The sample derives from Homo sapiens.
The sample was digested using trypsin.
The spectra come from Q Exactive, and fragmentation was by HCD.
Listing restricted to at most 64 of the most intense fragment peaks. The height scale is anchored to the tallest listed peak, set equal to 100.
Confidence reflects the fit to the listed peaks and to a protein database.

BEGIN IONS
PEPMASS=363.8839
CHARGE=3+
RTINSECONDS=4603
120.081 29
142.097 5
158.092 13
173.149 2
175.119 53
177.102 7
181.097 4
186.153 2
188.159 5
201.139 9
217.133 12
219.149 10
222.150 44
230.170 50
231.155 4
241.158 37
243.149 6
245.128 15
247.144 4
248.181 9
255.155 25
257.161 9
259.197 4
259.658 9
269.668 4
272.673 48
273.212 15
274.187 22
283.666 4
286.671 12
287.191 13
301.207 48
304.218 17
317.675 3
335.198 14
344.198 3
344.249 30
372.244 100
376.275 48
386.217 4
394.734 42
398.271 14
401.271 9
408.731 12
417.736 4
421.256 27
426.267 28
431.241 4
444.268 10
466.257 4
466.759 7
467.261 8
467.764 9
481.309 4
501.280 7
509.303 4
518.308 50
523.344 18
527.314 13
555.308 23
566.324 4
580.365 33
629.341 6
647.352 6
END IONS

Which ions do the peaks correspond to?
175.119 y1, 518.308 y4, 230.170 whole tag, 222.150 b2^2, 120.081 immonium F, 426.267 b2-17, 421.256 y3, 555.308 b3-17, 274.187 y2, 335.198 b4^2, 158.092 y1-17, 287.191 b1, 286.671 b3^2, 408.731 b5^2, 259.658 y4^2, 257.161 y2-17, 501.280 y4-17, 647.352 y5, 629.341 y5-18, 259.197 a1, 344.198 int PFV

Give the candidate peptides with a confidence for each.
(+229.16)-GREPFVR
Match confidence: 99%

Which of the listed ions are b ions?
b1, b2, b3, b4 and b5.

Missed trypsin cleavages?
1 in total, after R2.

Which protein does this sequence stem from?
Homeobox protein cut-like 1 (CUX1, P39880), residues 1178 to 1184 (not unique: other genes encoding it, 1).

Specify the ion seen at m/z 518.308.
m/z 518.308 = y4; the last 4 residues (PFVR), charge 1+.